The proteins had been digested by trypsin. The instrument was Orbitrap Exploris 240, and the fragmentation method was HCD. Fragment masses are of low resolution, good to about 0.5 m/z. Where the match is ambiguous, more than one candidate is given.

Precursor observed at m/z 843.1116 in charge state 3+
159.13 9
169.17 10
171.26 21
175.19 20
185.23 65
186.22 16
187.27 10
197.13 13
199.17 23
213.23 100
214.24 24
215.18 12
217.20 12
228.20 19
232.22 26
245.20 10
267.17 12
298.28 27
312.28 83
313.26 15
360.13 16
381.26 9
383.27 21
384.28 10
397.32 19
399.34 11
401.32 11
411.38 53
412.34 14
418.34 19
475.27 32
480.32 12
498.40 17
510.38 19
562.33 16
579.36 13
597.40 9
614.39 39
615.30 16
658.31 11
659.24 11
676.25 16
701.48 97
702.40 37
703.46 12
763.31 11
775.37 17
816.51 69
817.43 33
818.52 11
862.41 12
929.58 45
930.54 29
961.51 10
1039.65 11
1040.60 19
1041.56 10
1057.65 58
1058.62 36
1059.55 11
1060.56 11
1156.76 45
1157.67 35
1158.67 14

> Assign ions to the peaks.
175.19 y1 +R | 232.22 y2 +G | 418.34 y3 +W | 614.39 y5 +PV | 701.48 y6 +S | 816.51 y7 +D | 929.58 y8 +I | 1057.65 y9 +Q | 1156.76 y10 +V | 213.23 b2 +VL | 312.28 b3 +V | 411.38 b4 +V | 510.38 b5 +V | 401.32 y3-NH3 | 1039.65 y9-H2O | 1040.60 y9-NH3 | 185.23 a2 | 597.40 b6 or y5-NH3 | 159.13 immonium W | 412.34 b4 M+1 | 615.30 y5 M+1 | 702.40 y6 M+1 | 817.43 y7 M+1 | 930.54 y8 M+1 | 1041.56 y9-NH3 M+1 | 1058.62 y9 M+1 | 1157.67 y10 M+1

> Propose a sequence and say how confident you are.
VLVVVSPFDDSNVVQIDSPVWGR, probability 0.99

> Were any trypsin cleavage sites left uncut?
None were missed.

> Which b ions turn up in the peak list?
b2, b3, b4 and b5.

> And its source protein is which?
Hexamerin 70b (Hex70b, Q6J4Q1), residues 616 to 638.